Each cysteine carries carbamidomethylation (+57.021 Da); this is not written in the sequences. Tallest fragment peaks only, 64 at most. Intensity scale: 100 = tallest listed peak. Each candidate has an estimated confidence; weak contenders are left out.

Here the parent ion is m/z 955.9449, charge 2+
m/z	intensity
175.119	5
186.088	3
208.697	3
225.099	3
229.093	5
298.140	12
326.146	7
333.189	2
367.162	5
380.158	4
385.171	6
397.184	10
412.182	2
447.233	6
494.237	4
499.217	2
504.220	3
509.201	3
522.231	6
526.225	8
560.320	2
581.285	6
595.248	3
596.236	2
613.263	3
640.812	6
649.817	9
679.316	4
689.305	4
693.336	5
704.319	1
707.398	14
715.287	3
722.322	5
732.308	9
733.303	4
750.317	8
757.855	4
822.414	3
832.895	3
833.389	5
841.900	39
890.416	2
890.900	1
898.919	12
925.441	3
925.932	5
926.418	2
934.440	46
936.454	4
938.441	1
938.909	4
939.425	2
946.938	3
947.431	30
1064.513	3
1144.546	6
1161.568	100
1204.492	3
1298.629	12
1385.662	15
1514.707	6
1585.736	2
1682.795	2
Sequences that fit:
1) [Carbamyl]-ANPAESHPQNDFINSAR - moderate
Peaks accounted for:
175.12	y1
225.10	internal SH
229.09	b2
298.14	internal PAE
326.15	b3
333.19	y3
380.16	b4-NH3
385.17	internal PAES
397.18	b4
412.18	internal NPAE
447.23	y4
509.20	b5-NH3
522.23	internal PAESH
526.23	b5
560.32	y5
581.29	y10++
595.25	b6-H2O
596.24	b6-NH3
613.26	b6
640.81	y11-H2O++
649.82	y11++
693.34	y12++
722.32	a7
732.31	b7-H2O
750.32	b7
757.86	y13++
822.41	y7
832.90	y15-H2O++
833.39	y15-NH3++
841.90	y15++
890.42	y16-NH3++
898.92	y16++
936.45	y8
946.94	precursor-H2O++
947.43	precursor-NH3++
1064.51	y9
1144.55	y10-NH3
1161.57	y10
1204.49	b11
1298.63	y11
1385.66	y12
1514.71	y13
1585.74	y14
1682.80	y15

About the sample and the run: Sample organism: Burkholderia sp. H5.7(2011). Experimental condition: strain: SRS-46; genome: SAMN08567954; material: cells; treatment: untreated (no uranium); dose: 0 µM uranium; time: 1 day; medium: 4 M medium with 0.04% yeast extract. Digested with trypsin. Mass spectrometer: Q Exactive.